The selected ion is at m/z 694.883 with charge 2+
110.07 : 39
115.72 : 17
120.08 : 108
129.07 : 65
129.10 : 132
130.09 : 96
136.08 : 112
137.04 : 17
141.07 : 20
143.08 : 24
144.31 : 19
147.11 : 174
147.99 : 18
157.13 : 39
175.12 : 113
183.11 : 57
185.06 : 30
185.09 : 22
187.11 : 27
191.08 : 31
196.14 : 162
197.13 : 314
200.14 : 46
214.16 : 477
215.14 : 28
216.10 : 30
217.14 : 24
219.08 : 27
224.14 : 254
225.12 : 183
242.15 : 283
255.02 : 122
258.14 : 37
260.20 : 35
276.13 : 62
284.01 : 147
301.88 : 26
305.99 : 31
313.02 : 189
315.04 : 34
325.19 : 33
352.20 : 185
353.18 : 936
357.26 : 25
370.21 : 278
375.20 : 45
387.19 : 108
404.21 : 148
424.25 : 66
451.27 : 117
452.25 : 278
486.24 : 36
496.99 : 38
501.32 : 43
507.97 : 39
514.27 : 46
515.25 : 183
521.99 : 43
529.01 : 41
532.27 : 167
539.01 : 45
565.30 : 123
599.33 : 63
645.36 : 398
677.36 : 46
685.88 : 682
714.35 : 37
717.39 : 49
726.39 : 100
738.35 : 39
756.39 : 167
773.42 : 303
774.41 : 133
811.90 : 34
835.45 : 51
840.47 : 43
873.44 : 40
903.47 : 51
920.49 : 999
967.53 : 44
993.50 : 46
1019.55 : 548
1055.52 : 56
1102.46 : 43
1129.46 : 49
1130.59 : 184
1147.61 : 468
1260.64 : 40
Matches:
1. QLQVFQLQQEK	0.99
Modifications: none
Calculated monoisotopic mass: 1387.7460 Da
Intensity explained: 73%
Bonds covered: 8 of 10
Protein: Leucine zipper putative tumor suppressor 2 (LZTS2, Q9BRK4)
Protein positions: 391-401
Organism: Homo sapiens
Neutral mass: 1387.751 Da
Residues whose order the peaks leave open: Q1-L2, Q9-E10
Assignments: 120.08 = F immonium; 129.10 = y1-H2O; 130.09 = y1-NH3; 147.11 = y1; 214.16 = a2; 224.14 = b2-H2O; 225.12 = b2-NH3; 242.15 = b2; 258.14 = y2-H2O; 276.13 = int. FQ; 352.20 = b3-H2O; 353.18 = b3-NH3; 370.21 = b3; 375.20 = int. QVF; 387.19 = y3-NH3; 404.21 = y3; 451.27 = b4-H2O; 452.25 = b4-NH3; 515.25 = y4-NH3; 532.27 = y4; 565.30 = y9-H2O(2+); 599.33 = b5-NH3; 645.36 = y5; 685.88 = p-H2O(2+); 726.39 = b6-H2O; 756.39 = y6-NH3; 773.42 = y6; 840.47 = b7-NH3; 920.49 = y7; 967.53 = b8-H2O; 1019.55 = y8; 1130.59 = y9-NH3; 1147.61 = y9

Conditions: The analysed material came from Homo sapiens. For these spectra the fragmentation method was HCD.